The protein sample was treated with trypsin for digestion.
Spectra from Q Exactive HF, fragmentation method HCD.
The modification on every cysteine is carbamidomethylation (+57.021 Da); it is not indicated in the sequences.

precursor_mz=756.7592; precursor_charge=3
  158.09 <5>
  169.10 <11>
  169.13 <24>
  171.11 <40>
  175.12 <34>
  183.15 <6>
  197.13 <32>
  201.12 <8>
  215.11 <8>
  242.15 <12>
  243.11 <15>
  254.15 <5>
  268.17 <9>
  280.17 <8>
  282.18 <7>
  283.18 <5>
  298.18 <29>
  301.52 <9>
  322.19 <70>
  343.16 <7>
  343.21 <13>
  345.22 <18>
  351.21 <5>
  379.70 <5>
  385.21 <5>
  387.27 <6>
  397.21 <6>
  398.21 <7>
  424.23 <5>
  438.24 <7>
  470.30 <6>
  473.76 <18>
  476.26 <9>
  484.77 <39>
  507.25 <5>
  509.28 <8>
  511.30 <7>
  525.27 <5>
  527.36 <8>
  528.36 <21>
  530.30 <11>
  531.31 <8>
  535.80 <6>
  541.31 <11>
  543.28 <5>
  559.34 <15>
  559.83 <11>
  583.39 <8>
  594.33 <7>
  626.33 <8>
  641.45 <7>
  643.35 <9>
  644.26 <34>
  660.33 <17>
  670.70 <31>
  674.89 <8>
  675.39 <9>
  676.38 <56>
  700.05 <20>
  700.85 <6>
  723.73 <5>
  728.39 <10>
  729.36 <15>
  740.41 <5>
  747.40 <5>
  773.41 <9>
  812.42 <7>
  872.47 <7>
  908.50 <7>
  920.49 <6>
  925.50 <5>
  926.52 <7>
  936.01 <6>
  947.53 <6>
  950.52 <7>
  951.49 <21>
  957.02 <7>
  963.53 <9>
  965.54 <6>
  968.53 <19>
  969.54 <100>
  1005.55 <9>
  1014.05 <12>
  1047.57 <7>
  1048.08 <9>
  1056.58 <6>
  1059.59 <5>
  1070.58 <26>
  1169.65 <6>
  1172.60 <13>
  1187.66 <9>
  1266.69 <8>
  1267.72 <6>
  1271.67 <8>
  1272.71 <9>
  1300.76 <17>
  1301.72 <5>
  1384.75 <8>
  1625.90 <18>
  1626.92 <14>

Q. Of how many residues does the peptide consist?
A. 22 amino acid residues.

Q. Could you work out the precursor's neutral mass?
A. With 1.00728 as the proton mass, (m/z − 1.00728) × 3 = 2267.256 Da.

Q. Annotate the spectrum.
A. y1+ 175.12 | y3+ 343.21 | y6+ 643.35 | y6++ 322.19 | y7++ 379.70 | y9+ 968.53 | y9++ 484.77 | y10++ 541.31 | y13++ 674.89 | y18++ 965.54 | y19++ 1014.05 | y19+++ 676.38 | y20+++ 700.05 | b2+ 171.11 | b3+ 242.15 | b9+ 920.49 | b10++ 509.28 | b12+ 1187.66 | b12++ 594.33 | b16+ 1625.90 | b19++ 963.53 | b21++ 1047.57 | y1-NH3+ 158.09 | y6-NH3+ 626.33 | y9-H2O+ 950.52 | y9-NH3+ 951.49 | y9-NH3++ 476.26 | y16-H2O++ 872.47 | y17-NH3++ 908.50 | y18-NH3++ 957.02 | y19-NH3++ 1005.55 | b12-H2O+ 1169.65 | internal PVA 268.17 | internal ALP 282.18 | internal EPVA 397.21 | internal SGRP 398.21 | y13++ isotope 675.39

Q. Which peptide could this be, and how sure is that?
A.
1. VAAPPAQREPVALPIDSGRPAR: firm